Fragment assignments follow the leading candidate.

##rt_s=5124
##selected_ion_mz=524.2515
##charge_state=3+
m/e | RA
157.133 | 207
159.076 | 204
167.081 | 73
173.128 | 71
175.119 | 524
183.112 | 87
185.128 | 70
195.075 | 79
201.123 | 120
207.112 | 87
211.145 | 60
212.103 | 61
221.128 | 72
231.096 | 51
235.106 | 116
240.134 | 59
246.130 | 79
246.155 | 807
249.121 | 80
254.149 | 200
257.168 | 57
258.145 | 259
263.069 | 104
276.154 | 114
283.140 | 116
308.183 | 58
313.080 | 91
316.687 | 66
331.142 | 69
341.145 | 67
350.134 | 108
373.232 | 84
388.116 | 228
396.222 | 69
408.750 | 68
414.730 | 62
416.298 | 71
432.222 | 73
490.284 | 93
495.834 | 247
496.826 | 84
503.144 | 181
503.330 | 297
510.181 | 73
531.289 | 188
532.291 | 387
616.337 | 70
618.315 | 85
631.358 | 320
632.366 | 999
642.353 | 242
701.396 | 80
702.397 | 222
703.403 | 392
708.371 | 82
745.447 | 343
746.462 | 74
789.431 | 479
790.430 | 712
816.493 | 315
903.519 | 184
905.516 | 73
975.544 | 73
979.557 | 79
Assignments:
ion	m/z
y1	175.119
y3	416.298
y4	503.330
y5	632.366
y5(2+)	316.687
y6(2+)	373.232
y7	816.493
y7(2+)	408.750
y8	979.557
y8(2+)	490.284
b3-H2O	388.116
b4-H2O	503.144
a2	231.096
DAY internal	350.134
First choice: EEM[Oxidation]DAYAIESLKR, probability 99%
Modifications: oxidation on M3
Elemental formula: C66H107N17O25S
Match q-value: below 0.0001
Measured neutral mass: 1569.733 Da

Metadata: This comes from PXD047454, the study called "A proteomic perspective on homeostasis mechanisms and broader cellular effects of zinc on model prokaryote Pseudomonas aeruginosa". The sample originates from Pseudomonas aeruginosa PAO1. Experimental condition: material: cells; medium: M9 minimal medium; time: 16 h (mid-log phase). Digested with trypsin. Note that the instrument was Q Exactive.